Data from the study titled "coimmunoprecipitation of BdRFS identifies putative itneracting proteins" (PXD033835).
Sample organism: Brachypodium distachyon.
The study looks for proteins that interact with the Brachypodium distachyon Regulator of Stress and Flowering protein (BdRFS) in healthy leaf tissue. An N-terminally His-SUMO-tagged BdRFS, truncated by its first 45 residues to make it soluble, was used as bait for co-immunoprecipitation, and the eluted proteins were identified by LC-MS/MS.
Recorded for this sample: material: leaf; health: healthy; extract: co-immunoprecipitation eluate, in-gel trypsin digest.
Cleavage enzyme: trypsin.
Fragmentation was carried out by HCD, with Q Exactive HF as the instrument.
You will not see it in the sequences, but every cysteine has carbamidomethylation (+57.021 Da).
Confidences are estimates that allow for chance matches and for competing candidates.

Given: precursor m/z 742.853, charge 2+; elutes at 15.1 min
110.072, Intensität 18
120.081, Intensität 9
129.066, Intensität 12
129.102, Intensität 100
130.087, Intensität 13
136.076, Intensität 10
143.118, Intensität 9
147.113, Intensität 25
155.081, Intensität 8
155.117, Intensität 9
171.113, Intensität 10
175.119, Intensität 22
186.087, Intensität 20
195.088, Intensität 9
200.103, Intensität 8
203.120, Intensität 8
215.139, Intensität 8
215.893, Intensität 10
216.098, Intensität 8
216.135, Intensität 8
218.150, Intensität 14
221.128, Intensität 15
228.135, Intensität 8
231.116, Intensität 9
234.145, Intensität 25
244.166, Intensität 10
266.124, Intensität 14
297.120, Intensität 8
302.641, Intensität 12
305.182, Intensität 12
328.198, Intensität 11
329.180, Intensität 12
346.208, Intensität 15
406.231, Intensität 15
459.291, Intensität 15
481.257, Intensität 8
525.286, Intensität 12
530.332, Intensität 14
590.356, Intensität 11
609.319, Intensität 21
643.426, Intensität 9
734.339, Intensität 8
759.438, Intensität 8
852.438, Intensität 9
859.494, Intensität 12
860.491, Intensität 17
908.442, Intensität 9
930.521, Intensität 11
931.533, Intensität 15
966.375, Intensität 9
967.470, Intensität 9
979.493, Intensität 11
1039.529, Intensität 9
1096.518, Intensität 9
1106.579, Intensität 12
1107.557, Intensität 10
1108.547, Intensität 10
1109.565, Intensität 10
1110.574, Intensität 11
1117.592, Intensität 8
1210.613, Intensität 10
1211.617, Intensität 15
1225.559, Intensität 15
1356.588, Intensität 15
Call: KMEEDFDALTASK - 99%
Mods: none | Elemental formula: C63H101N15O24S | Calculated mass: 1483.6865 Da | Explained intensity: 35% | Backbone bonds with an ion: 11 of 12 | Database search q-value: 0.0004 | Taxon: Brachypodium distachyon | Observed mass: 1483.691 Da | Order not shown by the fragments: F6-D7
Assigned peaks: F immonium at 120.081; y1-H2O at 129.102; y1-NH3 at 130.087; y1 at 147.113; y2-H2O at 216.135; y2 at 234.145; y3 at 305.182; y4 at 406.231; y6 at 590.356; precursor-NH3²⁺ at 734.339; y8 at 852.438; b8 at 966.375; y9 at 967.470; y10 at 1096.518; y11 at 1225.559; y12 at 1356.588